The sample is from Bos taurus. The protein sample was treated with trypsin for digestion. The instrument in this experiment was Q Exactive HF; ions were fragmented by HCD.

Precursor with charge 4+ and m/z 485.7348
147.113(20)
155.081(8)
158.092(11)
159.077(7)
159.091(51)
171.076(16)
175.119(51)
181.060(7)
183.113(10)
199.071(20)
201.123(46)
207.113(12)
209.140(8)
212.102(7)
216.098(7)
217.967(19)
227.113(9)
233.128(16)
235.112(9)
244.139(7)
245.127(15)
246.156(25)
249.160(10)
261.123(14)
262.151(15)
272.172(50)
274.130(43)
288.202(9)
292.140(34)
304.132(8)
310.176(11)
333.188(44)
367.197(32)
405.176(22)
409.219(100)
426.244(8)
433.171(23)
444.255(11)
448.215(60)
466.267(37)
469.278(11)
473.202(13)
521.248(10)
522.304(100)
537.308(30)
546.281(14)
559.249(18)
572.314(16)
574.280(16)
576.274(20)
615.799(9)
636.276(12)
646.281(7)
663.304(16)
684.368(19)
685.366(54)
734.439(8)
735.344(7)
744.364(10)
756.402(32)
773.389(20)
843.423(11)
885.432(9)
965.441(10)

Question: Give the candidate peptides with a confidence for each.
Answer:
1. GPHPGGFRPSTWSQDASR - 99%

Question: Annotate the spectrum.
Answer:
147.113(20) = none
155.081(8) = b2
158.092(11) = y1-17
159.077(7) = none
159.091(51) = imm. W
171.076(16) = none
175.119(51) = y1
181.060(7) = none
183.113(10) = none
199.071(20) = none
201.123(46) = none
207.113(12) = none
209.140(8) = none
212.102(7) = internal PGG
216.098(7) = y4-17^2
217.967(19) = none
227.113(9) = none
233.128(16) = none
235.112(9) = none
244.139(7) = y2-18
245.127(15) = y2-17
246.156(25) = none
249.160(10) = none
261.123(14) = none
262.151(15) = y2
272.172(50) = none
274.130(43) = b3-18
288.202(9) = none
292.140(34) = b3
304.132(8) = none
310.176(11) = none
333.188(44) = y3
367.197(32) = none
405.176(22) = none
409.219(100) = none
426.244(8) = none
433.171(23) = none
444.255(11) = none
448.215(60) = y4
466.267(37) = none
469.278(11) = none
473.202(13) = none
521.248(10) = none
522.304(100) = none
537.308(30) = none
546.281(14) = none
559.249(18) = y5-17
572.314(16) = none
574.280(16) = none
576.274(20) = y5
615.799(9) = none
636.276(12) = none
646.281(7) = y6-17
663.304(16) = y6
684.368(19) = none
685.366(54) = none
734.439(8) = none
735.344(7) = none
744.364(10) = none
756.402(32) = none
773.389(20) = none
843.423(11) = none
885.432(9) = none
965.441(10) = none
Another precursor seems to contribute: SRVTQSNFAVGYK/3 at m/z 486.26, with 147.113: y1; 310.176: y2; 367.197: y3; 444.255: b4; 466.267: y4; 572.314: b5; 684.368: y6; 773.389: b7